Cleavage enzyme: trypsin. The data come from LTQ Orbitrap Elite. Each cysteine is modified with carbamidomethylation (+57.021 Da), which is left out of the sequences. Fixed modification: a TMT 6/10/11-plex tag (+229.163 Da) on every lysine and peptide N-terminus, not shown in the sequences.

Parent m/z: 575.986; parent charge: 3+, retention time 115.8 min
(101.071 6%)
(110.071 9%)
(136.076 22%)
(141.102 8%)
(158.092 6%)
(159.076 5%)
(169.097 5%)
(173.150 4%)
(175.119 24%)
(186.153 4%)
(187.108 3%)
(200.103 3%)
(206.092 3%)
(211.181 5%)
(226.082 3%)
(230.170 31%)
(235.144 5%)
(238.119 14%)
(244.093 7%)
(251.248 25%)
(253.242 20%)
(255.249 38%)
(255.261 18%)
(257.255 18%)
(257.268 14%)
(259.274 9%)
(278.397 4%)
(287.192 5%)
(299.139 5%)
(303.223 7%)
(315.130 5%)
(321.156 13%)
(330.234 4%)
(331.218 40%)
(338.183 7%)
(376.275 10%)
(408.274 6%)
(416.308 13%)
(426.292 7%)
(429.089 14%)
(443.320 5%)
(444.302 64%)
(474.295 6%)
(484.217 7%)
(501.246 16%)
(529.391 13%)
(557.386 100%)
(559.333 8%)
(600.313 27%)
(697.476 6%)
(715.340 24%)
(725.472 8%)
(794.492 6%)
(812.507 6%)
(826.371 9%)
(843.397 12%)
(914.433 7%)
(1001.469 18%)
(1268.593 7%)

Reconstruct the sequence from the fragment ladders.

The 3+ precursor ion, m/z 575.986, has neutral mass 1724.936 Da.

y ladder, starting at 19.018 for water plus a proton, read from the C-terminus:
y1 175.119: +156.101 = R
y2 338.183: +163.064 = Y
y3 501.246: +163.063 = Y
y4 600.313: +99.067 = V
y5 715.340: +115.027 = D
y6 843.397: +128.057 = Q
y7 914.433: +71.036 = A
y8 1001.469: +87.036 = S
Subtracting the last y ion from MH+: 724.47 = residues left unassigned

b ions, from the N-terminus, starting at a proton (1.007):
b1 331.218: +330.211 = T with the terminal +229.16
b2 444.302: +113.084 = L/I
b3 557.386: +113.084 = L/I
b5 725.472: +168.086 = a gap (could be A + P, in either order)
b6 812.507: +87.035 = S

Together the steps give TLL[168.086]SAQDVYYR, with each open stretch written as its mass. Each L may be isoleucine.

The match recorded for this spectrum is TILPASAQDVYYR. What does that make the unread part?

168.086 = PA (calculated 168.090)
Calculated mass 1724.930 Da; observed 1724.936 Da.

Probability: 99%
Fragment matches:
- 101.07: Imm-Q
- 136.08: Imm-Y
- 141.10: internal PA-CO
- 158.09: y1-NH3+
- 159.08: internal AS
- 169.10: internal PA
- 175.12: y1+
- 200.10: internal AQ
- 230.17: intact tag
- 244.09: internal QD
- 303.22: a1+
- 315.13: internal AQD
- 321.16: y2-NH3+
- 331.22: b1+
- 338.18: y2+
- 416.31: a2+
- 426.29: b2-H2O+
- 444.30: b2+
- 484.22: y3-NH3+
- 501.25: y3+
- 529.39: a3+
- 557.39: b3+
- 600.31: y4+
- 697.48: a5+
- 715.34: y5+
- 725.47: b5+
- 794.49: b6-H2O+
- 812.51: b6+
- 826.37: y6-NH3+
- 843.40: y6+
- 914.43: y7+
- 1001.47: y8+